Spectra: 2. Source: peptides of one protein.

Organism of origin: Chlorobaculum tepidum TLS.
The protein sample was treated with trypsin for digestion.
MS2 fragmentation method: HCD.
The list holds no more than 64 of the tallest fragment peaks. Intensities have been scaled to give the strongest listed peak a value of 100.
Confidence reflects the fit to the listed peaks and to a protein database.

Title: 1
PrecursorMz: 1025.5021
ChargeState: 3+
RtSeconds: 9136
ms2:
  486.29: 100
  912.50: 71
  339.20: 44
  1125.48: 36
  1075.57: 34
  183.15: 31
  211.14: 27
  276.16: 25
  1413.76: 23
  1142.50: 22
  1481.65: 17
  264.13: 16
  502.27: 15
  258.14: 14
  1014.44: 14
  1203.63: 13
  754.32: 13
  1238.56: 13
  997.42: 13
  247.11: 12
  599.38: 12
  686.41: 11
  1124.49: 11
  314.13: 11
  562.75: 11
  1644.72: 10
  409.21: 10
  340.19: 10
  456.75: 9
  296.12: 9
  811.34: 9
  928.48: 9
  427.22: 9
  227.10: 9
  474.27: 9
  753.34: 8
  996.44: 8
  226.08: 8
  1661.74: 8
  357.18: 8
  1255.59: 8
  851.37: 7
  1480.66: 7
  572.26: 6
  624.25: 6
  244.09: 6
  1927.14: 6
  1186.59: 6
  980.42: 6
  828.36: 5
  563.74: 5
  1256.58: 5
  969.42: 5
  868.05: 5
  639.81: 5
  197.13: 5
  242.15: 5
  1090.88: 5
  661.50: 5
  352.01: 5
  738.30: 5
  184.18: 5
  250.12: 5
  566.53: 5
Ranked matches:
* QYLNHDGWQIENYPLQYPESLPIEK [firm]
Ion assignments:
m/z 183.15: internal PL-CO
m/z 211.14: internal PL
m/z 226.08: internal EN-H2O
m/z 227.10: internal PE
m/z 242.15: internal QI
m/z 244.09: internal EN
m/z 258.14: y2-H2O
m/z 264.13: a2
m/z 276.16: y2
m/z 296.12: internal PES-H2O
m/z 314.13: internal PES
m/z 339.20: internal PLQ
m/z 340.19: internal PIE
m/z 357.18: internal IEN
m/z 427.22: internal PESL
m/z 456.75: y8++
m/z 486.29: y4
m/z 502.27: internal YPLQ
m/z 562.75: b9-H2O++
m/z 599.38: y5
m/z 686.41: y6
m/z 753.34: b6-H2O
m/z 754.32: b6-NH3
m/z 811.34: b7-NH3
m/z 828.36: b7
m/z 912.50: y8
m/z 996.44: b8-H2O
m/z 997.42: b8-NH3
m/z 1014.44: b8
m/z 1075.57: y9
m/z 1124.49: b9-H2O
m/z 1125.48: b9-NH3
m/z 1142.50: b9
m/z 1186.59: y10-NH3
m/z 1203.63: y10
m/z 1238.56: b20++
m/z 1255.59: b10
m/z 1413.76: y12
m/z 1480.66: b12-H2O
m/z 1481.65: b12-NH3
m/z 1644.72: b13-NH3
m/z 1661.74: b13

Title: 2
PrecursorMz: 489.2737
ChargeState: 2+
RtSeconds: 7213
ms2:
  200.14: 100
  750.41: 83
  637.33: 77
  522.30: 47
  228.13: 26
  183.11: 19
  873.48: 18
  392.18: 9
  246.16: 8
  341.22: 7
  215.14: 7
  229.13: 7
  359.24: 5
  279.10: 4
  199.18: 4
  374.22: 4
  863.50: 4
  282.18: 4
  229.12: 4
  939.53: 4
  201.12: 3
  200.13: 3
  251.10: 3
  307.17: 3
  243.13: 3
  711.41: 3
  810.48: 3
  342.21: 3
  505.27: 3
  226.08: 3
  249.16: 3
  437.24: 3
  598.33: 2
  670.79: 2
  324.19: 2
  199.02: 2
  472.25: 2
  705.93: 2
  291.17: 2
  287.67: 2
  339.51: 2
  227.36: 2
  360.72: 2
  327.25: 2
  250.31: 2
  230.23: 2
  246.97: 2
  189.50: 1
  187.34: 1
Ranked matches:
* NLIDYIAR [firm]
Ion assignments:
m/z 200.14: a2
m/z 201.12: internal ID-CO
m/z 228.13: b2
m/z 229.12: internal ID
m/z 229.13: y2-NH3
m/z 246.16: y2
m/z 251.10: internal DY-CO
m/z 279.10: internal DY
m/z 324.19: b3-NH3
m/z 341.22: b3
m/z 342.21: y3-NH3
m/z 359.24: y3
m/z 392.18: internal IDY
m/z 522.30: y4
m/z 637.33: y5
m/z 750.41: y6
m/z 863.50: y7
Apparently also in the isolation window: LENGLEVLAHVSGK (3+), giving b2 243.13, y3 291.17, y6 598.33, y7 711.41, y8 810.48, y9 939.53

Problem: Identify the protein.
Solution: Glycogen phosphorylase family protein (CT1596, Q8KC30).

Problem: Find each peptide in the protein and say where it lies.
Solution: QYLNHDGWQIENYPLQYPESLPIEK (148-172), NLIDYIAR (451-458).

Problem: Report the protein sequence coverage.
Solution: That is 33 of 707 residues, so 5%.